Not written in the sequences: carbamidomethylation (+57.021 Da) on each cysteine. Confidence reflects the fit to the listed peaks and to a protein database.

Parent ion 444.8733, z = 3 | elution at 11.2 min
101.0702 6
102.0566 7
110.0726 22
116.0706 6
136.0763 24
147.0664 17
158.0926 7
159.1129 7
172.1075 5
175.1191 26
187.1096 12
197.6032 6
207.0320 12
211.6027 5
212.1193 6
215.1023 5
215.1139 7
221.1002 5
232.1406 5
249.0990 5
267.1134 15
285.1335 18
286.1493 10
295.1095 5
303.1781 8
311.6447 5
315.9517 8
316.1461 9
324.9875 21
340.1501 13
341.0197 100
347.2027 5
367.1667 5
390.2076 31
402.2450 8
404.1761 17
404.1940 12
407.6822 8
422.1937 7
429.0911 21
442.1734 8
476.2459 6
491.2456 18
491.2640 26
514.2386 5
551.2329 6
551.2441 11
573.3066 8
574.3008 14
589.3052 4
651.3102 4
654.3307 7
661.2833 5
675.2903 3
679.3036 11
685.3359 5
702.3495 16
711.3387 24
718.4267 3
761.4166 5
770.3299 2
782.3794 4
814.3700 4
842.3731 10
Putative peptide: HFHEAGYTSAGR
How sure: 99%
Formula: C58H81N19O18 | Calculated mass: 1331.6007 Da | Bonds covered: 10 of 11 | Neutral mass: 1331.598 Da | Residues whose order the peaks leave open: H1-F2
Marked peaks:
mz,ion
175.1191,y1
232.1406,y2
303.1781,y3
390.2076,y4
491.2640,y5
654.3307,y6
711.3387,y7
782.3794,y8
285.1335,b2
422.1937,b3
211.6027,b3 2+
551.2329,b4
311.6447,b5 2+
679.3036,b6
340.1501,b6 2+
842.3731,b7
551.2441,b10 2+
158.0926,y1-NH3
215.1139,y2-NH3
286.1493,y3-NH3
404.1761,b3-H2O
267.1134,b4-H2O 2+
661.2833,b6-H2O
102.0566,immonium E
110.0726,immonium H
136.0763,immonium Y

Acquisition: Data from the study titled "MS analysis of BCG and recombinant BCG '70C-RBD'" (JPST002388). Digestion enzyme: trypsin. For these measurements the instrument was TripleTOF 5600.